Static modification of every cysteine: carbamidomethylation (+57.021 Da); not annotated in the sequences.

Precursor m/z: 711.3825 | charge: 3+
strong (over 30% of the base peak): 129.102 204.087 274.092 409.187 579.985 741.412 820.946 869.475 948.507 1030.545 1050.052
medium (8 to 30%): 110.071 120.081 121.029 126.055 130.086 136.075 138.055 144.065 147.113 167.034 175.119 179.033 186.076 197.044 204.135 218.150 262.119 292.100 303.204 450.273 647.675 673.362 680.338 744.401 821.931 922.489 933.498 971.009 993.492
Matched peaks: y1 +R = 175.119, y8 = 933.498, y9 +P = 1030.545, b9-17 = 948.507, b18-17^2 = 971.009, Imm-H = 110.071, Imm-F = 120.081
Candidate: KLVQNGPEVHPGANFIQQR
Estimated probability: 0.60

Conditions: Sample: Homo sapiens. enzyme=trypsin. The instrument in this experiment was Q Exactive HF.